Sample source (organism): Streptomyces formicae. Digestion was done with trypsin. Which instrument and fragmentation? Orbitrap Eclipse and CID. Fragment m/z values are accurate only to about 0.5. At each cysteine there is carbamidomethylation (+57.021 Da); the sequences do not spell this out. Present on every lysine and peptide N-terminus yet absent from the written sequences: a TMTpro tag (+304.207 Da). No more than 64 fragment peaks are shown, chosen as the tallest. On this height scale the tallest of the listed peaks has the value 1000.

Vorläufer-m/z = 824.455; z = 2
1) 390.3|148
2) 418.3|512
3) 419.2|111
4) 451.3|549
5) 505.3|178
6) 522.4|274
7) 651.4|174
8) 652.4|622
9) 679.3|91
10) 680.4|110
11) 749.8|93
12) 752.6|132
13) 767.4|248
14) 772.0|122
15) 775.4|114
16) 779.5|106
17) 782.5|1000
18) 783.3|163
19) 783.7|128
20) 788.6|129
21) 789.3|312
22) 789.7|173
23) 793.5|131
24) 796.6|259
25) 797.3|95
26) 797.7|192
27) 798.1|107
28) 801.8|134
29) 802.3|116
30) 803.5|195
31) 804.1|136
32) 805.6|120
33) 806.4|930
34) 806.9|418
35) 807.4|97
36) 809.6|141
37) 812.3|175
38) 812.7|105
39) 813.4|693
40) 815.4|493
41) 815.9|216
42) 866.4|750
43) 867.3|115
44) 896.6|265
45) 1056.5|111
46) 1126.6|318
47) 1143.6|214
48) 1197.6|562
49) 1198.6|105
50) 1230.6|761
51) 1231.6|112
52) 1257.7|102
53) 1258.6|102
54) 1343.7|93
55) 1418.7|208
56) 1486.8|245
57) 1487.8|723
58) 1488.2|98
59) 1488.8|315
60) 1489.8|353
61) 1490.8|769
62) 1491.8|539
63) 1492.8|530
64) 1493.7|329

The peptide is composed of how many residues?
A total of 9 residues.

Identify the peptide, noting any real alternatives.
- LSSCNPYAK (prob. 99%)

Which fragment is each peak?
- 451.3: y1 +K
- 522.4: y2 +A
- 782.5: y4 +PY
- 896.6: y5 +N
- 1056.5: y6 +C
- 1143.6: y7 +S
- 1230.6: y8 +S
- 418.3: b1 +L
- 505.3: b2 +S
- 866.4: b5 +SCN
- 1126.6: b7 +PY
- 1197.6: b8 +A
- 390.3: a1
- 815.4: parent-18^2
- 419.2: b1 iso1
- 867.3: b5 iso1
- 1198.6: b8 iso1
- 1231.6: y8 iso1